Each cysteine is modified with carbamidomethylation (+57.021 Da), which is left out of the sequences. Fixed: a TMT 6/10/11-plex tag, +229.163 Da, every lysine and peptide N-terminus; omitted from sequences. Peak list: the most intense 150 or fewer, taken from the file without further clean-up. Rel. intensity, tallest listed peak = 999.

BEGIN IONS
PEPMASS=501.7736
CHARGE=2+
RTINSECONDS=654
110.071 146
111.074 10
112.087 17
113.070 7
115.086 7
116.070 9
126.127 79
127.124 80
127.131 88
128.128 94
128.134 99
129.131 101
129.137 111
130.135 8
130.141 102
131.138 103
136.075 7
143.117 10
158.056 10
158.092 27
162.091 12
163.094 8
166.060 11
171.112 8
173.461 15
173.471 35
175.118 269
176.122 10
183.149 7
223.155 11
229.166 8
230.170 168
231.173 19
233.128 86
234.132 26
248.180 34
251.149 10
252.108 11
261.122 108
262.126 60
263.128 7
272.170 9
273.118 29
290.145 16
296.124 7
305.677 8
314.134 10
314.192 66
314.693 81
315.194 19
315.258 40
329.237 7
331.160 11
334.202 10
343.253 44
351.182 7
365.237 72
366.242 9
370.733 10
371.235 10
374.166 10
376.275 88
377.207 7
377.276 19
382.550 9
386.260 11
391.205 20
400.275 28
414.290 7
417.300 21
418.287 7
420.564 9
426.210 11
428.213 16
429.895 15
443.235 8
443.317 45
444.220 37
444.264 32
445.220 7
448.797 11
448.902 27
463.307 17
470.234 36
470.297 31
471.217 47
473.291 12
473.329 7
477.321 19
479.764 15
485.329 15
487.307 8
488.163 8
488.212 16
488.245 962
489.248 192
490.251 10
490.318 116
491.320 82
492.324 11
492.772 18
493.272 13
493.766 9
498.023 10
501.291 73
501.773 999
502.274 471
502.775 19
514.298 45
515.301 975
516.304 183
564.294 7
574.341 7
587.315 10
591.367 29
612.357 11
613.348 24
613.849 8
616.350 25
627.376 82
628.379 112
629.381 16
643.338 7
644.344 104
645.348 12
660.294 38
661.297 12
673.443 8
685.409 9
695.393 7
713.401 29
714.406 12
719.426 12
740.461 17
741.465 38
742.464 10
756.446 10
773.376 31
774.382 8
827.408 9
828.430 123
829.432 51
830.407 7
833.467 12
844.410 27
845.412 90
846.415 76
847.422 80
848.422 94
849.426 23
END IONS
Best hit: IGDPTDR
Reliability: near certain, 98%
Molecular formula: C39[13C]4H72N11[15N]O15
Monoisotopic mass: 1001.5345 Da
Explained intensity: 67%
Bond coverage: 6 of 6
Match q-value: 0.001
Protein match: Tyrosine--tRNA ligase (CTHT_0059090, G0SD63)
Residues: 141-147
Species: Chaetomium thermophilum
Stretches of unproven order: none
Ion assignments: [(112.087, "immonium R-NH3"), (126.127, "reporter ion"), (127.124, "reporter ion"), (127.131, "reporter ion"), (128.128, "reporter ion"), (128.134, "reporter ion"), (129.131, "reporter ion"), (129.137, "reporter ion"), (130.135, "reporter ion"), (130.141, "reporter ion"), (131.138, "reporter ion"), (158.092, "y1-NH3"), (175.118, "y1"), (176.122, "y1 iso1"), (230.170, "tag ion"), (231.173, "tag ion iso1"), (273.118, "y2-NH3"), (290.145, "y2"), (296.124, "int DPT-H2O"), (314.134, "int DPT"), (315.258, "a1"), (343.253, "b1"), (374.166, "y3-NH3"), (400.275, "b2"), (470.234, "y4-H2O"), (471.217, "y4-NH3"), (487.307, "a3"), (488.245, "y4"), (489.248, "y4 iso1"), (490.251, "y4 iso2"), (492.772, "p-H2O²⁺"), (493.272, "p-H2O²⁺ iso1"), (501.773, "p²⁺"), (502.274, "p²⁺ iso1"), (502.775, "p²⁺ iso2"), (515.301, "b3"), (516.304, "b3 iso1"), (612.357, "b4"), (660.294, "y6"), (661.297, "y6 iso1"), (685.409, "a5"), (695.393, "b5-H2O"), (713.401, "b5"), (714.406, "b5 iso1"), (828.430, "b6"), (829.432, "b6 iso1")]

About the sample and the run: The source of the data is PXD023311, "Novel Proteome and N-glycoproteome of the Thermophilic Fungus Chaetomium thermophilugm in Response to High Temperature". The sample analysed here came from Thermochaetoides thermophila. Conditions of this sample: strain: CGMCC 3.17990; material: mycelium; medium: CCM medium; time: 3 days growth; temperature: 30, 50 and 55 °C mixed in one TMT set; fraction: 5. Digest: trypsin. Precursors were fragmented using HCD; instrument: Q Exactive Plus.